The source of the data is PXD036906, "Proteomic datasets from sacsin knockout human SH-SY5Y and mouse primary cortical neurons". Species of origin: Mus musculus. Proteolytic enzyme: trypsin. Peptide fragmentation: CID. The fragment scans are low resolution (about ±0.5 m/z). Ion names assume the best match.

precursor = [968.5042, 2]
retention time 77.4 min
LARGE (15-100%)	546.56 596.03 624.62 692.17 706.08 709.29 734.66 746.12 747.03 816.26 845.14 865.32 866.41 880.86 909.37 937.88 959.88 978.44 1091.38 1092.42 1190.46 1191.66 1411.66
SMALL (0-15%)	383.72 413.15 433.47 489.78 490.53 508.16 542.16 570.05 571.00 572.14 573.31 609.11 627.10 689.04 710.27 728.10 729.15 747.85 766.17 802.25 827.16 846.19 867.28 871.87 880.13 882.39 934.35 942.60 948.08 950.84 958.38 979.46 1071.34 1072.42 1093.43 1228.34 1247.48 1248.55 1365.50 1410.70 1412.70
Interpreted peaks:
  508.16 y5-H2O
  572.14 b3
  596.03 b9²⁺
  689.04 y6
  692.17 b4-NH3
  706.08 b11²⁺
  709.29 b4
  710.27 b4+i
  728.10 y7-H2O
  734.66 b12²⁺
  746.12 y7
  747.03 y7+i
  766.17 b5
  816.26 b13²⁺
  827.16 y8-H2O
  845.14 y8
  865.32 b6
  880.86 b14²⁺
  909.37 b15²⁺
  958.38 y9
  978.44 b7
  1071.34 y10
  1091.38 b8
  1190.46 b9
  1247.48 b10
  1410.70 b11
Assignment: [+229.1629]-NLDHGVLLVGYGYEGT 0.99
PTMs: a TMT 6/10/11-plex tag on the N-terminus | Theoretical neutral mass: 1934.9941 Da | Error: -0.1 ppm | Matched intensity: 51% | Cleavages seen: 13 of 15 | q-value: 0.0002 | Source protein: Procathepsin L (Ctsl, P06797) | Precursor neutral mass: 1934.994 Da | Specificity: one end was not made by the enzyme | Residues whose order the peaks leave open: N1-D3